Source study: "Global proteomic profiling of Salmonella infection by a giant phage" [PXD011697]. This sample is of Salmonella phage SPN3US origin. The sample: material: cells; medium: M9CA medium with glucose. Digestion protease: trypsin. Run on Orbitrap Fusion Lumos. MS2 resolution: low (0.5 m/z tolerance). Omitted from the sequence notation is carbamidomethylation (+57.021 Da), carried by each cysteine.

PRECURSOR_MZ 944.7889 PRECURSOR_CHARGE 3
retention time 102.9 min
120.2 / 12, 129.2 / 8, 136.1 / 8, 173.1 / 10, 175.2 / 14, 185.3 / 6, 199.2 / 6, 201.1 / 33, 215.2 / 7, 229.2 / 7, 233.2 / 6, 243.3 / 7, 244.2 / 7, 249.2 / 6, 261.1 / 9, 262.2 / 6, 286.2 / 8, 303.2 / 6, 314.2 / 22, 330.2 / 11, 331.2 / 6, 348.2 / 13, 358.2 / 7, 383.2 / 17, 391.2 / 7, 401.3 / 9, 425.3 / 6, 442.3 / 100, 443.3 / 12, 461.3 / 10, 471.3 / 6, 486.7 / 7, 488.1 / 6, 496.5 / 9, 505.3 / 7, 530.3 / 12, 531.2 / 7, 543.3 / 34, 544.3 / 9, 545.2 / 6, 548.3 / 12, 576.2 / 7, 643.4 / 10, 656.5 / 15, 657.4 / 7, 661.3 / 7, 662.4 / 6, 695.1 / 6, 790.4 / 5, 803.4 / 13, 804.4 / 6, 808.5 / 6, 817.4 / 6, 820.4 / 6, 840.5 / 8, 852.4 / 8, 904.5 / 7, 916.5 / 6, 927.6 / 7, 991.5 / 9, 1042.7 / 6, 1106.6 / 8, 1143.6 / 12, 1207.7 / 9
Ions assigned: immonium F = 120.2, a2 or y3++ = 173.1, y1 = 175.2, b2 = 201.1, a3 = 286.2, b3 = 314.2, y4-NH3 = 425.3, y4 = 442.3, b4 = 461.3, y9++ = 496.5, b5-H2O = 530.3, y5 = 543.3, y5 isotope = 544.3, b5 = 548.3, b6-H2O = 643.4, y6 = 656.5, y6 isotope = 657.4, y7 = 803.4, b7 = 808.5, y8 = 904.5, y9 = 991.5, y10 = 1106.6, y11 = 1207.7
Proposed peptides:
1. AEIFSLFAENNM(ox)ELTDSTM(ox)LTPGIR (possible)
2. AEIFSLFAENNM(ox)ELTDSTM(ox)LTPGLR (possible)
Neutral mass: 2831.345 Da